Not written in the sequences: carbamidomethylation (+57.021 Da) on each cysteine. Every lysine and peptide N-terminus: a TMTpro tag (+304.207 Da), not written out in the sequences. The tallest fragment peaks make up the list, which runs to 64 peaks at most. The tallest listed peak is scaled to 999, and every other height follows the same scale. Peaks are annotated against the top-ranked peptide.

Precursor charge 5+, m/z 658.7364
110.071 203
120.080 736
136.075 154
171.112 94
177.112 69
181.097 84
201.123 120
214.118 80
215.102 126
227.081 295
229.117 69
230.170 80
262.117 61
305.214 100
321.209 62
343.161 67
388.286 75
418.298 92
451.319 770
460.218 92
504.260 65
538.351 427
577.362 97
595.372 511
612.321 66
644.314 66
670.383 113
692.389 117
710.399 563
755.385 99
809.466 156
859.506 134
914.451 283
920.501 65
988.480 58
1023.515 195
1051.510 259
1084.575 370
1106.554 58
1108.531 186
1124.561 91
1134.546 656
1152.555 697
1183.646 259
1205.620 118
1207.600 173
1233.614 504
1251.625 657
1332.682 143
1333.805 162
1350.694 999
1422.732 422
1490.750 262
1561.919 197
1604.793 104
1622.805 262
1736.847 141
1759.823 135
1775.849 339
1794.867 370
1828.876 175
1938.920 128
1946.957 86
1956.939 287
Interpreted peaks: 451.32 is y1 +K, 538.35 is y2 +S, 595.37 is y3 +G, 710.40 is y4 +D, 809.47 is y5 +V, 418.30 is b1 +L, 670.38 is b3 +HD, 914.45 is b5 +ED, 1051.51 is b6 +H, 1152.56 is b7 +T, 1251.63 is b8 +V, 1350.69 is b9 +V, 1622.81 is b12 +ASN, 1736.85 is b13 +N, 577.36 is y3-H2O, 692.39 is y4-H2O, 920.50 is y6-H2O, 1134.55 is b7-H2O, 1233.61 is b8-H2O, 1332.68 is b9-H2O, 1490.75 is b11-H2O, 1604.79 is b12-H2O, 1775.85 is b14-H2O, 1023.52 is a6, 1124.56 is a7, 171.11 is internal VA, 201.12 is internal TV, 214.12 is internal NV, 215.10 is internal VD, 229.12 is internal VE, 262.12 is internal FN, 343.16 is internal NVE, 460.22 is internal PTFN, 110.07 is immonium H, 120.08 is immonium F, 305.21 is whole tag
Call: LHDEDHTVVASNNGPTFNVEVDGSK
Confidence: 0.99
Mods: only the fixed ones; Theoretical neutral mass: 3288.6508 Da; Error: -1.6 ppm; Matched intensity: 70%; Cleavages seen: 14 of 24; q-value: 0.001; Residues the ladder does not order: H2-D3, E4-D5, A10-N12, G14-E20

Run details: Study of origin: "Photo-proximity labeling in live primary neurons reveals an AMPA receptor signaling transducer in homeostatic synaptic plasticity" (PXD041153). The material is from Rattus norvegicus. Recorded for this sample: material: primary neurons. Protein digestion was performed with trypsin. The experiment used Orbitrap Exploris 480 as its mass spectrometer. The software merged each recognised isotope cluster into one peak at charge 1.